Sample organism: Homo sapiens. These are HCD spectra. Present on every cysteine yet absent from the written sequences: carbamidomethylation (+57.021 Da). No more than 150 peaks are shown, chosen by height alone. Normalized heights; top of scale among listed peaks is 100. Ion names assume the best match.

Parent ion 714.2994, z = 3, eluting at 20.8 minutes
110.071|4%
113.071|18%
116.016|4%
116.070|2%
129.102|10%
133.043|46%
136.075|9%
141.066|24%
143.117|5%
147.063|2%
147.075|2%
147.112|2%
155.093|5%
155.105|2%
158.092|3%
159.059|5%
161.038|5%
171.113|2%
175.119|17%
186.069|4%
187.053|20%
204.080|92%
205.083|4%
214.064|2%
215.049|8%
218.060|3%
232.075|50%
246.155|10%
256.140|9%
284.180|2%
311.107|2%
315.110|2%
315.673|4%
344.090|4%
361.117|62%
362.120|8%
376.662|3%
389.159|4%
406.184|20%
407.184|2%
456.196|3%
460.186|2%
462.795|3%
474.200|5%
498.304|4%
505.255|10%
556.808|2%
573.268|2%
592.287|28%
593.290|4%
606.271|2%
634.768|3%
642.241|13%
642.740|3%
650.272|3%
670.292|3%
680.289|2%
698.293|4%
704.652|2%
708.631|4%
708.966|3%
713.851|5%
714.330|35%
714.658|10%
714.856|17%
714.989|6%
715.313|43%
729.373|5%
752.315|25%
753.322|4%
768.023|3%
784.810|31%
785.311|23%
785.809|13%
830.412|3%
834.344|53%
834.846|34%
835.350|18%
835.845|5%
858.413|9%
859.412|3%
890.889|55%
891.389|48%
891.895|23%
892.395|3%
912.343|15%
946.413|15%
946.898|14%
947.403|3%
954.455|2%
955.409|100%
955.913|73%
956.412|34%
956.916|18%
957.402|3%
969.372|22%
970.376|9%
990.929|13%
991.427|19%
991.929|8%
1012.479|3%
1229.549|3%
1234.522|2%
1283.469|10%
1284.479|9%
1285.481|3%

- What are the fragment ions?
  955.409 -> y16²⁺, 204.080 -> a2, 955.913 -> y16²⁺+i, 361.117 -> b3, 890.889 -> y15²⁺, 834.344 -> y14²⁺, 232.075 -> b2, 891.389 -> y15²⁺+i, 133.043 -> a1, 834.846 -> y14²⁺+i, 956.412 -> y16²⁺+2i, 784.810 -> y13²⁺, 592.287 -> y5, 752.315 -> y6, 785.311 -> y13²⁺+i, 891.895 -> y15²⁺+2i, 969.372 -> y8, 406.184 -> y3, 991.427 -> y17²⁺+i, 835.350 -> y14²⁺+2i, 956.916 -> y16²⁺+3i, 175.119 -> y1, 946.413 -> y16-H2O²⁺, 912.343 -> y7, 946.898 -> y16-NH3²⁺, 990.929 -> y17²⁺, 642.241 -> y11²⁺, 785.809 -> y13²⁺+2i, 1283.469 -> y11, 246.155 -> y2, 505.255 -> y4, 970.376 -> y8+i, 858.413 -> b7, 1284.479 -> y11+i, 991.929 -> y17²⁺+2i, 362.120 -> b3+i, 729.373 -> b6, 835.845 -> y14²⁺+3i, 474.200 -> b4, 708.631 -> p-NH3³⁺, 389.159 -> y3-NH3, 753.322 -> y6+i, 205.083 -> a2+i, 593.290 -> y5+i, 498.304 -> internal ELVR, 947.403 -> y16-NH3²⁺+i, 1012.479 -> b9, 1285.481 -> y11+2i, 456.196 -> b4-H2O, 1229.549 -> b11, 642.740 -> y11²⁺+i, 218.060 -> internal GC, 376.662 -> y6²⁺, 708.966 -> p-NH3³⁺+i, 859.412 -> b7+i, 892.395 -> y15²⁺+3i, 158.092 -> y1-NH3, 573.268 -> b5, 606.271 -> b11-H2O²⁺, 407.184 -> y3+i, 315.110 -> internal PGC, 214.064 -> b2-H2O

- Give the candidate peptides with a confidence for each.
  CAELVREPGCGCCSVCAR
Confidence: 0.99

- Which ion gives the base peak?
  The m/z 955.409 peak is y16²⁺, meaning the last 16 residues (ELVREPGCGCCSVCAR), charge 2+.

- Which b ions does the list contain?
  b2, b3, b4, b5, b6, b7, b9 and b11.